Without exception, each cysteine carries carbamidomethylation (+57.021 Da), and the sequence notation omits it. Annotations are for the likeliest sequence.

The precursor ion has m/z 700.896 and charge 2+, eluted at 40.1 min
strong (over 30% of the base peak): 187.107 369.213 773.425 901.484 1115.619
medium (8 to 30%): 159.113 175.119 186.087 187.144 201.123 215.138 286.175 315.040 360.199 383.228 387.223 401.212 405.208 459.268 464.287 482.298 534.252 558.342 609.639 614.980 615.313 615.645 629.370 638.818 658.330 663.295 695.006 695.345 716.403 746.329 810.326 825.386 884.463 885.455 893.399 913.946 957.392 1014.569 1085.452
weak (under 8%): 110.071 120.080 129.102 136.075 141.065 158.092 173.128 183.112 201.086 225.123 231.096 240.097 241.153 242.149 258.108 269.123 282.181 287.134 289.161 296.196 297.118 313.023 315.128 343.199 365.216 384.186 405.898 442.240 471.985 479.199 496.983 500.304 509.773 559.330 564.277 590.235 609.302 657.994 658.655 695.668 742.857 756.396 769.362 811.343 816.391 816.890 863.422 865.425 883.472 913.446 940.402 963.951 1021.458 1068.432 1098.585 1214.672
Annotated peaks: 175.119 [y1 +R], 289.161 [y2 +N], 360.199 [y3 +A], 459.268 [y4 +V], 629.370 [y6 +AV], 716.403 [y7 +S], 773.425 [y8 +G], 901.484 [y9 +Q], 1014.569 [y10 +L], 1115.619 [y11 +T], 1214.672 [y12 +V], 187.107 [b2 +SV], 286.175 [b3 +V], 387.223 [b4 +T], 500.304 [b5 +L], 158.092 [y1-NH3], 442.240 [y4-NH3], 756.396 [y8-NH3], 883.472 [y9-H2O], 884.463 [y9-NH3], 1098.585 [y11-NH3], 369.213 [b4-H2O], 482.298 [b5-H2O], 159.113 [a2], 173.128 [int VT-CO], 183.112 [int VT-H2O], 186.087 [int QG], 187.144 [int TL-CO], 201.123 [int VT], 215.138 [int TL], 242.149 [int LQ], 343.199 [int TLQ]
Matches:
1. SVVTLQGSAVVANR	99%
Mods: none
Molecular formula: C59H105N19O20
Calculated mass: 1399.7783 Da
Share of listed intensity explained: 55%
Bonds covered: 11 of 13
Protein: Protein phosphatase Slingshot homolog 3 (SSH3, Q8TE77)
Protein positions: 602-615
Organism: Homo sapiens
Precursor neutral mass: 1399.777 Da
Stretches of unproven order: S1-V2, A9-V10

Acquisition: Sample source (organism): Homo sapiens. Tandem mass spectra were obtained by HCD.